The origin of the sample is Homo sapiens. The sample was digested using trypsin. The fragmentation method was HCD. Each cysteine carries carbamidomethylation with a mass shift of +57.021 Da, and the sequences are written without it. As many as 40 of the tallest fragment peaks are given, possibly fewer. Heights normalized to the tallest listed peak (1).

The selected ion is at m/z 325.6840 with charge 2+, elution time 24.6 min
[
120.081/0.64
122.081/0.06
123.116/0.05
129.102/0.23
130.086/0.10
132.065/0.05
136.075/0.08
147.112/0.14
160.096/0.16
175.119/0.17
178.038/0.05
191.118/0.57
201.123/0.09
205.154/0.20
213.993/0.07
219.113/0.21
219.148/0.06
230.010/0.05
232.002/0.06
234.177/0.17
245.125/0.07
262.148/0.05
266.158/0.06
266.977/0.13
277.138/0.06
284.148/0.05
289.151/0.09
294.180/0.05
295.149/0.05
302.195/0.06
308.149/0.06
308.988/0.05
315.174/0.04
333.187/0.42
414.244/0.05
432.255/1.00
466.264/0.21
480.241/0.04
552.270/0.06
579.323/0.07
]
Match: AFVASR
Est. probability: 99%
Theoretical neutral mass: 649.3548 Da
Intensity explained: 56%
Source protein: Multifunctional protein CAD (CAD, P27708)
Protein positions: 2117-2122
Species: Homo sapiens
Precursor neutral mass: 649.353 Da
Matched peaks:
120.081: immonium F
175.119: y1
191.118: a2
219.113: b2
245.125: y2-NH3
262.148: y2
315.174: y3-H2O
333.187: y3
414.244: y4-H2O
432.255: y4
579.323: y5